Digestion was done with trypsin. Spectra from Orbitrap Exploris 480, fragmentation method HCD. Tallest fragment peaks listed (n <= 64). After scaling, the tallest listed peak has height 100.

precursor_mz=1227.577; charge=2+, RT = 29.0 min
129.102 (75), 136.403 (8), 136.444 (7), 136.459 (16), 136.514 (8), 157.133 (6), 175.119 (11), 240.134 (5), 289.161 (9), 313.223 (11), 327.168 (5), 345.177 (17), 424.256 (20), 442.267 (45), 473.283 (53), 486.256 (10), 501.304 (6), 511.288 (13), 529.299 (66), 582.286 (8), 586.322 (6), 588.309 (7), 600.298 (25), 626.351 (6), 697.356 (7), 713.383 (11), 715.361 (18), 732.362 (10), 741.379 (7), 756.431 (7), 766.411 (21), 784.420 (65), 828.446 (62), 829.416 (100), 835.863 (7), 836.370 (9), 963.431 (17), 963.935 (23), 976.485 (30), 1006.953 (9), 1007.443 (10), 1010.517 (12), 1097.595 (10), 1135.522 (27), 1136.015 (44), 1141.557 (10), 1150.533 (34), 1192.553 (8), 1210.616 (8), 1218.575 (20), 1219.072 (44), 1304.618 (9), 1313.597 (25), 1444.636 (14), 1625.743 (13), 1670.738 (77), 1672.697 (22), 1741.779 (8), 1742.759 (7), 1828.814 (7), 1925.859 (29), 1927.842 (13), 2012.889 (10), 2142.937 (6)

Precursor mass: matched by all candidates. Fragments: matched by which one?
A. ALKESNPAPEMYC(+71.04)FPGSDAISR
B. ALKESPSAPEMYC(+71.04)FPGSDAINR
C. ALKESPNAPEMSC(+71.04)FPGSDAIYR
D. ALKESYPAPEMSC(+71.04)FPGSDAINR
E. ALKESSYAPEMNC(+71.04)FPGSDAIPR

It's B: ALKESPSAPEMYC(+71.04)FPGSDAINR. Number of matched b and y ions: 9 for A, 29 for B, 11 for C, 18 for D and 10 for E.

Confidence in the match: 0.90
Ion assignments: 175.119 is y1; 289.161 is y2; 473.283 is y4; 588.309 is y5; 732.362 is y7; 829.416 is y8; 976.485 is y9; 1150.533 is y10; 1313.597 is y11; 1444.636 is y12; 1670.738 is y14; 835.863 is y14++; 1741.779 is y15; 1828.814 is y16; 1925.859 is y17; 963.431 is y17++; 2012.889 is y18; 1006.953 is y18++; 1135.522 is y20++; 313.223 is b3; 442.267 is b4; 529.299 is b5; 626.351 is b6; 713.383 is b7; 784.420 is b8; 1010.517 is b10; 1141.557 is b11; 1304.618 is b12; 1625.743 is b14; 424.256 is b4-H2O; 511.288 is b5-H2O; 766.411 is b8-H2O; 157.133 is a2; 501.304 is a5; 756.431 is a8; 1218.575 is p-H2O++; 1219.072 is p-NH3++; 327.168 is internal KES-H2O; 345.177 is internal KES; 836.370 is y14++ iso1; 963.935 is y17++ iso1; 1136.015 is y20++ iso1